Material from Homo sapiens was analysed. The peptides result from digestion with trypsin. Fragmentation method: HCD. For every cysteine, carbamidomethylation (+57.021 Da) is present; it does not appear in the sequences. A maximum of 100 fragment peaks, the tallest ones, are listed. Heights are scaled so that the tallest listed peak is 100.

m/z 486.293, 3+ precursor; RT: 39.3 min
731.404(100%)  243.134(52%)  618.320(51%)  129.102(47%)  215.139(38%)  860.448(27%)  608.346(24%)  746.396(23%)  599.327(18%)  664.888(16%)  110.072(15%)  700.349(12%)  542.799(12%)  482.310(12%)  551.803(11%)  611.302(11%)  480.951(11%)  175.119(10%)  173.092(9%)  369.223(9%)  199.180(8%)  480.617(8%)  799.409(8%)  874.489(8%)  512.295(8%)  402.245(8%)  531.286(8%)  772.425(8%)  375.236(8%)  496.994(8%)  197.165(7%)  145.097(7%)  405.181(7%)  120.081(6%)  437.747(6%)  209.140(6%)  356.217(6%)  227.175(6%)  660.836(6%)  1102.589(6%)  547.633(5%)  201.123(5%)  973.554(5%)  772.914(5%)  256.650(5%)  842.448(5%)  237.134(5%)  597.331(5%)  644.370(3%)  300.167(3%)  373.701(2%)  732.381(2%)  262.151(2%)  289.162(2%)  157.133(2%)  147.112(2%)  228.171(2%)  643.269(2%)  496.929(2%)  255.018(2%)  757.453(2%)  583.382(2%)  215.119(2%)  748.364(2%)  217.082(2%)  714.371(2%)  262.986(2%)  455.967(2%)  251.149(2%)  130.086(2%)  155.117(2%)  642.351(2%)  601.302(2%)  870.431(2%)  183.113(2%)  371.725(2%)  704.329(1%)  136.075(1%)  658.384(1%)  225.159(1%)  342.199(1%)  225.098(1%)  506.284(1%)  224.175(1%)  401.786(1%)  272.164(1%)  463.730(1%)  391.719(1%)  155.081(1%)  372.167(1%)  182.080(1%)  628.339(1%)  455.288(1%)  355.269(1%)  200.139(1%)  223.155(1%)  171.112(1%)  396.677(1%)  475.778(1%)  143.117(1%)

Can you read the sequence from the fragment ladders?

Given a precursor m/z of 486.293 and a charge of 3+, the neutral mass equals 1455.857 Da.

y series, read from the C-terminus, starting from water plus a proton (19.018):
y1 175.119: +156.101 = R
y2 262.151: +87.032 = S
y3 375.236: +113.085 = L/I
y4 512.295: +137.059 = H
y5 599.327: +87.032 = S
y6 746.396: +147.069 = F
y7 874.489: +128.093 = K
y8 973.554: +99.065 = V
y9 1102.589: +129.035 = E
MH+ exceeds the last y ion by 354.28, corresponding to a stretch of undetermined residues

For the b series, read from the N-terminus and start from a proton (1.007):
b? 355.269: +354.262 = a stretch of undetermined residues
b? 583.382: +228.113 = a gap that may be D + L/I, or E + V, or M + P (this step gives no order)

The steps fix <gap 354.262>EVKFSHLSR, where a mass stands for residues that they leave open. Mass does not tell L from I, so L stands for either.

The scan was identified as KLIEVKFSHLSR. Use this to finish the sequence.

354.262: KLI, 354.263 by calculation
Whole peptide: calculated 1455.856 Da, measured 1455.857.

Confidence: 99%
Explained peaks: 608.346 = y10++, 746.396 = y6, 599.327 = y5, 664.888 = y11++, 110.072 = immonium H, 542.799 = y9-H2O++, 551.803 = y9++, 480.951 = precursor-NH3+++ isotope, 175.119 = y1, 480.617 = precursor-NH3+++, 874.489 = y7, 512.295 = y4, 375.236 = y3, 120.081 = immonium F, 437.747 = y7++, 356.217 = LIE internal, 1102.589 = y9, 973.554 = y8, 256.650 = y4++, 300.167 = y5++, 373.701 = y6++, 262.151 = y2, 583.382 = b5, 225.159 = b2-NH3, 342.199 = IEV internal, 224.175 = b2-H2O, 372.167 = FSH internal, 455.288 = LIEV internal, 355.269 = b3